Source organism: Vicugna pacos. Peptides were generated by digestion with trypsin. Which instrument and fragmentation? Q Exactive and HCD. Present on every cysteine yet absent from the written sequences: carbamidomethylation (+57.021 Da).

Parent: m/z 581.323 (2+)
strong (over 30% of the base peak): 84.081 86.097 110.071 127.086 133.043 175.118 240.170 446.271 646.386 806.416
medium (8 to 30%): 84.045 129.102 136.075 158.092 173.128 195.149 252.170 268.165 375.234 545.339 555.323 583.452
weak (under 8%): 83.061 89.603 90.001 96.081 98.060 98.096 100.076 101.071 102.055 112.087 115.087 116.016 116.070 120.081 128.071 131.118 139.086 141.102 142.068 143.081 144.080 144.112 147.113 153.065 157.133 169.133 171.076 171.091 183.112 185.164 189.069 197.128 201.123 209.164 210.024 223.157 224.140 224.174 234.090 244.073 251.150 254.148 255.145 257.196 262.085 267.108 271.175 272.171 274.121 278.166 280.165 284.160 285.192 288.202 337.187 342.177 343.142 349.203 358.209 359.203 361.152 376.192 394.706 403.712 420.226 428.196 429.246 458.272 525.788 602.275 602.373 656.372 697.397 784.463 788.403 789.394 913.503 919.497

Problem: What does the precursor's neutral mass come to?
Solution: It comes to 1160.631 Da, via (m/z − 1.00728) × 2.

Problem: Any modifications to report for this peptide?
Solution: Modifications to report: none.

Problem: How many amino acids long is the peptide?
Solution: It has 10 residues.

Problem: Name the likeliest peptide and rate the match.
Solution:
* NKLCTVASLR, probability 98%

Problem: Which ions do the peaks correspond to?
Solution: 175.118 is y1, 288.202 is y2, 375.234 is y3, 446.271 is y4, 545.339 is y5, 646.386 is y6, 806.416 is y7, 403.712 is y7++, 919.497 is y8, 158.092 is y1-NH3, 271.175 is y2-NH3, 358.209 is y3-NH3, 429.246 is y4-NH3, 788.403 is y7-H2O, 789.394 is y7-NH3, 394.706 is y7-H2O++, 343.142 is int. CTV-H2O, 361.152 is int. CTV, 84.081 is imm K-NH3, 86.097 is imm L/I, 112.087 is imm R-NH3, 133.043 is imm C(cam)

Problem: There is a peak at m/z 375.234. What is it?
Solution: Peak m/z 375.234 -> y3: the last 3 residues (SLR), charge 1+.

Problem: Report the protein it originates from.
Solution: Albumin (ALB, A0A6I9IHM8), residues 96 to 105.